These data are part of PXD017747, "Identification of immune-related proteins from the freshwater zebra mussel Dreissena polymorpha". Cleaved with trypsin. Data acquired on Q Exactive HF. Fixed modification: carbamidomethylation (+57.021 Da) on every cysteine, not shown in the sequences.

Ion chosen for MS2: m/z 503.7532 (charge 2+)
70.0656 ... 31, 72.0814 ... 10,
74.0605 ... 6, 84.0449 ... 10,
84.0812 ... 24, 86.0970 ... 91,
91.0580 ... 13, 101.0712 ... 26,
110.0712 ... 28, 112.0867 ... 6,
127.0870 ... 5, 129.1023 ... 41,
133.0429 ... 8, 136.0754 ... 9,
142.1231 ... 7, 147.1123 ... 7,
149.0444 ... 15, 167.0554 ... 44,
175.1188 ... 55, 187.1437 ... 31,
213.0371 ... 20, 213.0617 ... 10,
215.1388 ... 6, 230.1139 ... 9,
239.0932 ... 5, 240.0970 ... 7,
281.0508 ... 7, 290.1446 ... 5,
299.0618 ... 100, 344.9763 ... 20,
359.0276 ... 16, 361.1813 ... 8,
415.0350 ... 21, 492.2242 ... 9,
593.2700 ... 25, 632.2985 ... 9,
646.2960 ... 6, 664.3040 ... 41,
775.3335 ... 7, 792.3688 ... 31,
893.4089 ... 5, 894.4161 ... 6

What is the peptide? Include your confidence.
ITQATMADR
Confidence: 99%

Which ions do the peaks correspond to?
175.1188: y1, 290.1446: y2, 361.1813: y3, 492.2242: y4, 593.2700: y5, 664.3040: y6, 792.3688: y7, 893.4089: y8, 215.1388: b2, 646.2960: y6-H2O, 775.3335: y7-NH3, 187.1437: a2, 74.0605: immonium T, 84.0449: immonium Q-NH3, 86.0970: immonium L/I, 101.0712: immonium Q, 112.0867: immonium R-NH3, 894.4161: y8 iso1

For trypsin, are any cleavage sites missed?
No missed sites.